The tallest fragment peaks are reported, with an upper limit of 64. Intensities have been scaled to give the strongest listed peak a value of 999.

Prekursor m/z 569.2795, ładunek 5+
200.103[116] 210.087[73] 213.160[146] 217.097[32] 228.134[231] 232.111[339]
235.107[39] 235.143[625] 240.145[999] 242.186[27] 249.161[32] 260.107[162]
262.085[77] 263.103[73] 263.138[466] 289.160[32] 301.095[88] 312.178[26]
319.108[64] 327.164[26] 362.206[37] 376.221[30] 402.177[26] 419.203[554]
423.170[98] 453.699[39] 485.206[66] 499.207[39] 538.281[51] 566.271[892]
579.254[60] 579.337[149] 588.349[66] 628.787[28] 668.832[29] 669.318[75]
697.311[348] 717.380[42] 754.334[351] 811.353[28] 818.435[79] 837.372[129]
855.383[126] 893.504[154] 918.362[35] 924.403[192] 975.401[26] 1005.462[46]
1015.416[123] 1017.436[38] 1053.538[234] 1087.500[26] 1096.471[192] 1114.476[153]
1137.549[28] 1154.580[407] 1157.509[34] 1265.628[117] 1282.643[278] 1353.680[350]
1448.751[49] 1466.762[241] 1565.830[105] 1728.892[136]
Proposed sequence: RFDFMGTC[+57.0215]VYVLAQTC[+57.0215]GTRPGLHR, confident, 99%
Modified residues: carbamidomethylation on C8 and carbamidomethylation on C16
Molecular formula: C123H192N38O34S3
Monoisotopic mass: 2841.3625 Da
Precursor mass error: -0.5 ppm
Intensity explained: 76%
Bond coverage: 16 of 23
Taxon: Homo sapiens
Neutral mass: 2841.361 Da
Marked peaks:
m/z 200.103: internal AQ
m/z 213.160: internal VL
m/z 232.111: internal C[+57.0215]V-CO
m/z 235.107: internal FD-CO
m/z 235.143: internal VY-CO
m/z 260.107: internal C[+57.0215]V
m/z 262.085: internal TC[+57.0215]
m/z 263.103: internal FD
m/z 263.138: internal VY
m/z 301.095: internal GTC[+57.0215]-H2O
m/z 312.178: y2
m/z 319.108: internal GTC[+57.0215]
m/z 362.206: internal VYV
m/z 376.221: internal YVL
m/z 402.177: b3-NH3
m/z 419.203: b3
m/z 423.170: internal C[+57.0215]VY
m/z 499.207: b8-H2O++
m/z 538.281: a4
m/z 566.271: b4
m/z 579.337: y5
m/z 668.832: y12-NH3++
m/z 669.318: a5
m/z 697.311: b5
m/z 754.334: b6
m/z 837.372: b7-H2O
m/z 855.383: b7
m/z 893.504: y8
m/z 1015.416: b8
m/z 1053.538: y9
m/z 1096.471: b9-H2O
m/z 1114.476: b9
m/z 1137.549: y10-NH3
m/z 1154.580: y10
m/z 1282.643: y11
m/z 1353.680: y12
m/z 1448.751: y13-H2O
m/z 1466.762: y13
m/z 1565.830: y14
m/z 1728.892: y15

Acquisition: The biological material was derived from Homo sapiens. Sample conditions: material: cerebrospinal fluid. Digestion protease: trypsin. Spectra were acquired on Q Exactive. Peaks come from MaxQuant's processed lists, in which most multiply charged fragments are given as 1+.